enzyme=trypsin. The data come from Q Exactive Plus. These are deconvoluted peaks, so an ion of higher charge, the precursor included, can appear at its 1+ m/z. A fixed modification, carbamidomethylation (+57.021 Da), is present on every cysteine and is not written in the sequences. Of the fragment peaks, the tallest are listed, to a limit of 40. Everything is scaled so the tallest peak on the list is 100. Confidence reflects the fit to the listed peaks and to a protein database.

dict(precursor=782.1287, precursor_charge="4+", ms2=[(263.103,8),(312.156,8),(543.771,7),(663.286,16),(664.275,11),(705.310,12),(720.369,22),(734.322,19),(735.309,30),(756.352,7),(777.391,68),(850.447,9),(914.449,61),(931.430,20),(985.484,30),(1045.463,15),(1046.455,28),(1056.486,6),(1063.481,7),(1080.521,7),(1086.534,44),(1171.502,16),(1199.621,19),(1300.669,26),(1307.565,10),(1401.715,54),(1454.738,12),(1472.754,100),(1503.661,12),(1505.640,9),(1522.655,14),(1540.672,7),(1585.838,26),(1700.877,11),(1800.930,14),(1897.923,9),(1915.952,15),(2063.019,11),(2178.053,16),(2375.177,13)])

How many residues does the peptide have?
29 residues long.

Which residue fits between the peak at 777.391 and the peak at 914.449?
The step is 137.058; histidine (H) has residue mass 137.059 and matches it.

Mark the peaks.
* 720.369 = y6
* 777.391 = y7 +G
* 914.449 = y8 +H
* 985.484 = y9 +A
* 1086.534 = y10 +T
* 543.771 = y10^2
* 1199.621 = y11 +I
* 1300.669 = y12 +T
* 1401.715 = y13 +T
* 1472.754 = y14 +A
* 1585.838 = y15 +I
* 850.447 = y16^2 +N
* 1800.930 = y17 +T
* 1915.952 = y18 +D
* 2063.019 = y19 +F
* 2178.053 = y20 +D
* 1063.481 = b10
* 1540.672 = b14
* 1454.738 = y14-H2O
* 1080.521 = y20-H2O^2
* 664.275 = b6-NH3
* 734.322 = b7-H2O
* 735.309 = b7-NH3
* 931.430 = b9-NH3
* 1045.463 = b10-H2O
* 1046.455 = b10-NH3
* 1307.565 = b12-H2O
* 705.310 = b13-NH3^2
* 1522.655 = b14-H2O
* 263.103 = internal DF
* 312.156 = internal PVD

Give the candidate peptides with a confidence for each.
#1 QENATHAPVDFDTNIATTITAHGPGYIDR - 99%

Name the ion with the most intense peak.
The peak at m/z 1472.754 is the ion y14, which here means the last 14 residues (ATTITAHGPGYIDR), charge 1+.

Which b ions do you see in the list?
b10 and b14.

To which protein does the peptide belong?
Formate acetyltransferase (pflB, A0A7H8UCN3), residues 68 to 96.

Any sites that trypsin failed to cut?
The peptide contains none.